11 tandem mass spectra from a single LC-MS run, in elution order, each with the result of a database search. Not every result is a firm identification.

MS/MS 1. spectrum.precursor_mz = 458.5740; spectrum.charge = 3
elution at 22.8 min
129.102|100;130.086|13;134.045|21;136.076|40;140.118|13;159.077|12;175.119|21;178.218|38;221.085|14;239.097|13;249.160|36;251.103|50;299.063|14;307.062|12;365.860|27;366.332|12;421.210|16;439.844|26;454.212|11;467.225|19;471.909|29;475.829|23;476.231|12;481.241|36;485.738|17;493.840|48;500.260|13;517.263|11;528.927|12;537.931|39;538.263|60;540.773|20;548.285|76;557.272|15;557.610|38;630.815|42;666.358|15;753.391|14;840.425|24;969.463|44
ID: LYKESSKAYER
Confidence in the match: almost certain
Alternative assignments: nothing close
Modifications: none | Bonds covered: 8 of 10 | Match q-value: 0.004 | Source protein: Superkiller complex protein 3 (SKIC3, Q6PGP7) | Neutral mass: 1372.700 Da
Ions assigned:
175.119,y1
467.225,y3
538.263,y4
666.358,y5
753.391,y6
840.425,y7
969.463,y8
630.815,y10^2
476.231,y8-H2O^2
540.773,y9-NH3^2
517.263,b4-NH3
249.160,a2
421.210,int. YKE
136.076,immonium Y

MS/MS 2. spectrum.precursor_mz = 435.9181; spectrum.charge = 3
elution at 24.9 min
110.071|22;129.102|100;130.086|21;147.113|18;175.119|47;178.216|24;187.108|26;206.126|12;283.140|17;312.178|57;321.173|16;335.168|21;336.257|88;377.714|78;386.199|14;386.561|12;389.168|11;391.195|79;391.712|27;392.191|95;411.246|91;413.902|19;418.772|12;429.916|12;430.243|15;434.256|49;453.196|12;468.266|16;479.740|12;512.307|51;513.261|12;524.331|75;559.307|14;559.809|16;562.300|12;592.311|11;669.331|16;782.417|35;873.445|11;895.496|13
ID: none found
Neutral mass: 1304.732 Da

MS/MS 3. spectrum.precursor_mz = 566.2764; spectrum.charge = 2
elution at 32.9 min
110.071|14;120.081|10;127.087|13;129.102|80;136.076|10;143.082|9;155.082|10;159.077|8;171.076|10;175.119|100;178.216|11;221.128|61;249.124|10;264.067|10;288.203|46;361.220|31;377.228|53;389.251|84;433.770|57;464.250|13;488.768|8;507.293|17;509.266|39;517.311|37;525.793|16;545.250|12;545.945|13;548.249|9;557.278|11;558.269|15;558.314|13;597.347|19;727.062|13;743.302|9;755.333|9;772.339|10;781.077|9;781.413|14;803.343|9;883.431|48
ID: no reliable match
Neutral mass: 1130.538 Da

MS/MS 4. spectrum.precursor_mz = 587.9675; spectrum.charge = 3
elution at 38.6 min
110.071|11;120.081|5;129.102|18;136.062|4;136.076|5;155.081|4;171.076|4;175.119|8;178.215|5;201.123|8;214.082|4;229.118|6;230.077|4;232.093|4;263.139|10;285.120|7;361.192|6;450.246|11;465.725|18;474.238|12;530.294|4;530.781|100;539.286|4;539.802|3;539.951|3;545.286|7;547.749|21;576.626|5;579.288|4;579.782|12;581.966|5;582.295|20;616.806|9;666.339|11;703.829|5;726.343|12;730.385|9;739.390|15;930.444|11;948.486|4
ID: SGSAKVAFSAIRSTNHE
Confidence in the match: highly likely
Alternative assignments: nothing close
Modifications: none | Bonds covered: 6 of 16 | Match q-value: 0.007 | Source protein: Cerebellin-1 (CBLN1, P23435) | Neutral mass: 1760.881 Da
Ions assigned:
285.120,y2
616.806,y11^2
666.339,y12^2
730.385,y13^2
539.951,y15^3
232.093,b3
530.294,b6
739.390,b15^2
214.082,b3-H2O
581.966,p-H2O^3
582.295,p-NH3^3
110.071,immonium H
120.081,immonium F

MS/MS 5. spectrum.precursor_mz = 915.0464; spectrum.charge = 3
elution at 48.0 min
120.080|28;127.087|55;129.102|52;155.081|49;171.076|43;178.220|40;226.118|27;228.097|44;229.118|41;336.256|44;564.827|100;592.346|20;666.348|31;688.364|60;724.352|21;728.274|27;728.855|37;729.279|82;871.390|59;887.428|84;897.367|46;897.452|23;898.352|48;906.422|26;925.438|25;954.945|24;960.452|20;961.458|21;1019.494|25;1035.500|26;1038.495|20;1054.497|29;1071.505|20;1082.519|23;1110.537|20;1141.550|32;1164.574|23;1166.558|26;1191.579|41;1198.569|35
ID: no peptide assigned
Neutral mass: 2742.117 Da

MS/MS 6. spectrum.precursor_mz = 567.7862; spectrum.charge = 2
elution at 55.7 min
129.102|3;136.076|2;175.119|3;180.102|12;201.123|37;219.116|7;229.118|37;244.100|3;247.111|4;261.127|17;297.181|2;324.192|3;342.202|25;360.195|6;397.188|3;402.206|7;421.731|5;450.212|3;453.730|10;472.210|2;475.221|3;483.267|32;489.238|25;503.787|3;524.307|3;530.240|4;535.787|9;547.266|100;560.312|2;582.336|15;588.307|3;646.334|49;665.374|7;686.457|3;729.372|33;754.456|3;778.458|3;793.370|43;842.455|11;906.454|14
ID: unknown
Neutral mass: 1133.558 Da

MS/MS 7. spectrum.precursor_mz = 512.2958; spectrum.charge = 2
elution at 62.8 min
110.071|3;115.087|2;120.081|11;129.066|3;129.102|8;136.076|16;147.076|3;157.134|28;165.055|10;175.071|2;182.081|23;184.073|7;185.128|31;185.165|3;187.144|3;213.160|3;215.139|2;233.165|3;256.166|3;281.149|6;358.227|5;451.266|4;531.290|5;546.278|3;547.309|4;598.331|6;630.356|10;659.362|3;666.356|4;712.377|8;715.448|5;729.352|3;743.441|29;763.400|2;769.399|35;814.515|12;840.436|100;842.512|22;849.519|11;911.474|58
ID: SSSLRVLVY
Confidence in the match: highly likely
Alternative assignments: nothing close
Modifications: none | Bonds covered: 5 of 8 | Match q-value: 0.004 | Source protein: E3 ubiquitin-protein ligase SHPRH (SHPRH, Q149N8) | Neutral mass: 1022.577 Da
Ions assigned:
182.081,y1
281.149,y2
849.519,y7
175.071,b2
531.290,b5
630.356,b6
743.441,b7
842.512,b8
147.076,a2
715.448,a7
814.515,a8
136.076,immonium Y

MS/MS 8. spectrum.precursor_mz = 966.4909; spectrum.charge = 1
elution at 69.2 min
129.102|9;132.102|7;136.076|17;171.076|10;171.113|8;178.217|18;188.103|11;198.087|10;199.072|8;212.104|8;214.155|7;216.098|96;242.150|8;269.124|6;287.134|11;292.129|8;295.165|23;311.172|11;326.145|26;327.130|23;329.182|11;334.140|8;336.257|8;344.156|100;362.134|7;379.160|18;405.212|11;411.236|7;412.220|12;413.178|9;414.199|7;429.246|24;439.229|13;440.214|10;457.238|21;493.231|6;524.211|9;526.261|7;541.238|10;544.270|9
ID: NTAGISQYL
Confidence in the match: almost certain
Alternative assignments: nothing close
Modifications: none | Bonds covered: 7 of 8 | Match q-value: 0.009 | Source protein: Vascular endothelial growth factor receptor 2 (KDR, P35968) | Neutral mass: 965.484 Da
Ions assigned:
132.102,y1
295.165,y2
216.098,b2
287.134,b3
344.156,b4
457.238,b5
544.270,b6
405.212,y3-H2O
493.231,y4-NH3
326.145,b4-H2O
327.130,b4-NH3
439.229,b5-H2O
440.214,b5-NH3
526.261,b6-H2O
188.103,a2
429.246,a5
171.113,int. GI
242.150,int. AGI
292.129,int. QY
311.172,int. ISQ-H2O
329.182,int. ISQ
379.160,int. SQY
136.076,immonium Y

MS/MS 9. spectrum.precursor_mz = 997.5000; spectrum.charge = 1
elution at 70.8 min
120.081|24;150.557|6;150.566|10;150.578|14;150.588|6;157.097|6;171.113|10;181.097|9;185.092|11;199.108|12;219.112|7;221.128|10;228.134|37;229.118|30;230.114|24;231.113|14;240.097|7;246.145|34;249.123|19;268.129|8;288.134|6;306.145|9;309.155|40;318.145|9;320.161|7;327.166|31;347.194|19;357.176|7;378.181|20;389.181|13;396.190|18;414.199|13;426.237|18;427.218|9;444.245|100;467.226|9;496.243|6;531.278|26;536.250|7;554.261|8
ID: FTFASPTQV
Confidence in the match: almost certain
Alternative assignments: nothing close
Modifications: none | Bonds covered: 6 of 8 | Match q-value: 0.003 | Source protein: ATP synthase F(1) complex subunit delta, mitochondrial (ATP5F1D, P30049) | Neutral mass: 996.493 Da
Ions assigned:
246.145,y2
347.194,y3
444.245,y4
531.278,y5
249.123,b2
396.190,b3
467.226,b4
554.261,b5
228.134,y2-H2O
426.237,y4-H2O
427.218,y4-NH3
536.250,b5-H2O
221.128,a2
157.097,int. SP-CO
171.113,int. PT-CO
181.097,int. PT-H2O
185.092,int. SP
199.108,int. PT
219.112,int. FA
230.114,int. TQ
288.134,int. FAS-H2O
306.145,int. FAS
309.155,int. PTQ-H2O
320.161,int. TFA
327.166,int. PTQ
357.176,int. ASPT
414.199,int. SPTQ
120.081,immonium F

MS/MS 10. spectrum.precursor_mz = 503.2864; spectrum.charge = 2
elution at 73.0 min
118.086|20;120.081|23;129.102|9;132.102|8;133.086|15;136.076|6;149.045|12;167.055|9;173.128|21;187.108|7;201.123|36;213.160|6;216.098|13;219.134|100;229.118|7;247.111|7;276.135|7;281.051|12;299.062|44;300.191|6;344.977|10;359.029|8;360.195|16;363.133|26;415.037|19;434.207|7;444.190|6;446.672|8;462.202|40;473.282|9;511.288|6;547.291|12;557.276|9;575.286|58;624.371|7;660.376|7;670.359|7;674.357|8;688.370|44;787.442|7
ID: SQM(ox)VIIVTV
Confidence in the match: almost certain
Alternative assignments: nothing close
Modifications: oxidation on M3 | Bonds covered: 7 of 8 | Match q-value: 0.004 | Source protein: Intercellular adhesion molecule 2 (ICAM2, P13598) | Neutral mass: 1004.558 Da
Ions assigned:
118.086,y1
219.134,y2
216.098,b2
363.133,b3
462.202,b4
575.286,b5
688.370,b6
787.442,b7
201.123,y2-H2O
300.191,y3-H2O
444.190,b4-H2O
511.288,b5-CH4SO
557.276,b5-H2O
624.371,b6-CH4SO
670.359,b6-H2O
434.207,a4
547.291,a5
660.376,a6
213.160,int. VI
247.111,int. M(ox)V
360.195,int. M(ox)VI
473.282,int. M(ox)VII

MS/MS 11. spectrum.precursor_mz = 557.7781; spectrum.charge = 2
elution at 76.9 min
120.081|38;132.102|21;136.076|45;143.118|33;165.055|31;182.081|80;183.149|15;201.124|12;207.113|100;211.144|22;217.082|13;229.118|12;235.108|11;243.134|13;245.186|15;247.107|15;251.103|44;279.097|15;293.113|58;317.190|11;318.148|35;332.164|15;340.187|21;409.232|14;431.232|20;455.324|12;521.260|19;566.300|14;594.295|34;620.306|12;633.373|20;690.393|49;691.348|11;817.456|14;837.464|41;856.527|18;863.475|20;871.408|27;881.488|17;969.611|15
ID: VAM(ox)IYPLEY
Confidence in the match: highly likely
Alternative assignments: nothing close
Modifications: oxidation on M3 | Bonds covered: 5 of 8 | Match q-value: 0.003 | Source protein: MAP kinase-activating death domain protein (MADD, Q8WXG6) | Neutral mass: 1113.542 Da
Ions assigned:
182.081,y1
521.260,y4
318.148,b3
431.232,b4
594.295,b5
691.348,b6
293.113,y2-H2O
143.118,a2
566.300,a5
332.164,int. AM(ox)I
340.187,int. PLE
136.076,immonium Y

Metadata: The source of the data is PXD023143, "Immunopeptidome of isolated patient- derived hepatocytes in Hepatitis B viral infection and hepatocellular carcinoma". The specimen is from Homo sapiens. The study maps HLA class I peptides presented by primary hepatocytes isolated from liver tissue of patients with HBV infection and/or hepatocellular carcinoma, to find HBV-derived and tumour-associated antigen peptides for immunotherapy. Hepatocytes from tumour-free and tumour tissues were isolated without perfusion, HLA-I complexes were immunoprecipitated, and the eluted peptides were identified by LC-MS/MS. Recorded for this sample: extract: HLA-I bound peptides (immunoprecipitation). Sample preparation did not include digestion with a protease. Peptides were fragmented with HCD and the spectra were recorded on Orbitrap Fusion Lumos.